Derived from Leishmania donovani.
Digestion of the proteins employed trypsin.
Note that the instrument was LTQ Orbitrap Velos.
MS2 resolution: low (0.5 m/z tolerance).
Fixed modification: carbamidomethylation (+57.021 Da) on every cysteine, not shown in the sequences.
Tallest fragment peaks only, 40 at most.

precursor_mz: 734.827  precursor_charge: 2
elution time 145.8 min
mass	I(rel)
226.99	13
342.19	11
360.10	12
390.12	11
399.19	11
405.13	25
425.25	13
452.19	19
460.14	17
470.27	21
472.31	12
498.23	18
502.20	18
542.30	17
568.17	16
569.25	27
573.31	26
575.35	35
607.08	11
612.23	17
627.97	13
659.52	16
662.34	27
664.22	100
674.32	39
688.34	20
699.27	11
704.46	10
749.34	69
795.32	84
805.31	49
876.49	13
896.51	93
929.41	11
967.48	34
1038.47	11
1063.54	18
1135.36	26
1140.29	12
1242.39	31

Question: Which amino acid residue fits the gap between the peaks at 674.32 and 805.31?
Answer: Gap of 130.99 observed, consistent with residue mass 131.04 for methionine (M).

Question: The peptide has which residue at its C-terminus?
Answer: R (arginine).

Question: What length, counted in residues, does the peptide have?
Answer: Number of residues: 12.

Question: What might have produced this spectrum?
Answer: {"ADFPGWMPDYNR": "99%"}

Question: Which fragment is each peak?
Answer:
y5 664.22
y6 795.32
b7 805.31
b6 674.32
y9 1135.36
b5-H2O 470.27
y3 452.19
a5 460.14
y9 2+ 568.17
y11 2+ 699.27
y8 1038.47

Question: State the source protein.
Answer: STOP family protein (CGC20_12380, A0A504XB09), residues 116 to 127 (not unique: other genes encoding it, 1).

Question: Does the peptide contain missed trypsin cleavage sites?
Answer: None present.

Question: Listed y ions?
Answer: y3, y5, y6, y8, y9 and y11.

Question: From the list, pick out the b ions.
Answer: b6 and b7.